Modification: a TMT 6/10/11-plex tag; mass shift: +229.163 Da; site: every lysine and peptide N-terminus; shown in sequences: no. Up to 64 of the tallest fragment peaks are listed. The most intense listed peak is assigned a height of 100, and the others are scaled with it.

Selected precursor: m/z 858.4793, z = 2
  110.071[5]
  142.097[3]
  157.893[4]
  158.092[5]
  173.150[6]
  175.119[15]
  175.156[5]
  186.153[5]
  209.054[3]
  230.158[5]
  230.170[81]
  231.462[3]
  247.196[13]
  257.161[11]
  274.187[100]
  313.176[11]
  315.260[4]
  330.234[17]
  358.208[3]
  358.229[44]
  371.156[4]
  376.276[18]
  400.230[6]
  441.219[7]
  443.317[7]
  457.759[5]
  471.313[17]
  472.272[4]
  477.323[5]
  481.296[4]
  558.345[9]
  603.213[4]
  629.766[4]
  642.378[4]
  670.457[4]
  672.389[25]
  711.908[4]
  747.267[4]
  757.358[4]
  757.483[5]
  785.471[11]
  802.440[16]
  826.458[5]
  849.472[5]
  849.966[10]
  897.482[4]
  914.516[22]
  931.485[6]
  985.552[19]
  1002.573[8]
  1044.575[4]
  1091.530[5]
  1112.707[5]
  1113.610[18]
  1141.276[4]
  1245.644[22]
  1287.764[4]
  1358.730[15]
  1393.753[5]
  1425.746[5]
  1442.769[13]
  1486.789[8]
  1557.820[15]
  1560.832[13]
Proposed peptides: {"QISNLEAQITDVR": "99%"}
Mods: only the fixed ones | Elemental formula: C70[13C]4H127N20[15N]O25 | Monoisotopic mass: 1714.9417 Da | Precursor mass error: +1.4 ppm | Bonds covered: 10 of 12 | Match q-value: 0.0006 | Protein match: Keratin, type I cytoskeletal 9 (KRT9, P35527) | Residues: 415-427 | Organism: Homo sapiens | Precursor neutral mass: 1714.944 Da | Termini: one end was not made by the enzyme
Fragment ions:
  110.071[5] <unassigned>
  142.097[3] <unassigned>
  157.893[4] <unassigned>
  158.092[5] <y1-NH3>
  173.150[6] <unassigned>
  175.119[15] <y1>
  175.156[5] <unassigned>
  186.153[5] <unassigned>
  209.054[3] <unassigned>
  230.158[5] <unassigned>
  230.170[81] <cleaved tag>
  231.462[3] <unassigned>
  247.196[13] <unassigned>
  257.161[11] <y2-NH3>
  274.187[100] <y2>
  313.176[11] <unassigned>
  315.260[4] <unassigned>
  330.234[17] <a1>
  358.208[3] <unassigned>
  358.229[44] <b1>
  371.156[4] <unassigned>
  376.276[18] <unassigned>
  400.230[6] <unassigned>
  441.219[7] <unassigned>
  443.317[7] <a2>
  457.759[5] <unassigned>
  471.313[17] <b2>
  472.272[4] <unassigned>
  477.323[5] <unassigned>
  481.296[4] <unassigned>
  558.345[9] <b3>
  603.213[4] <unassigned>
  629.766[4] <unassigned>
  642.378[4] <unassigned>
  670.457[4] <unassigned>
  672.389[25] <b4>
  711.908[4] <unassigned>
  747.267[4] <unassigned>
  757.358[4] <unassigned>
  757.483[5] <unassigned>
  785.471[11] <b5>
  802.440[16] <y7>
  826.458[5] <unassigned>
  849.472[5] <p-H2O^2>
  849.966[10] <p-NH3^2>
  897.482[4] <b6-NH3>
  914.516[22] <b6>
  931.485[6] <y8>
  985.552[19] <b7>
  1002.573[8] <unassigned>
  1044.575[4] <y9>
  1091.530[5] <unassigned>
  1112.707[5] <unassigned>
  1113.610[18] <b8>
  1141.276[4] <unassigned>
  1245.644[22] <y11>
  1287.764[4] <unassigned>
  1358.730[15] <y12>
  1393.753[5] <unassigned>
  1425.746[5] <b11-NH3>
  1442.769[13] <b11>
  1486.789[8] <unassigned>
  1557.820[15] <unassigned>
  1560.832[13] <unassigned>

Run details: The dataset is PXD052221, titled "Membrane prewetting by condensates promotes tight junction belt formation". The sample was prepared from Canis lupus familiaris. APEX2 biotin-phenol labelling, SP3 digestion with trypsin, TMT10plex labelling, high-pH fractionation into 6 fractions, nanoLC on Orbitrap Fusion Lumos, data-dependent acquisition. Conditions of this sample: strain: MDCK-II. Protein digestion was performed with trypsin. Run on Orbitrap Fusion Lumos.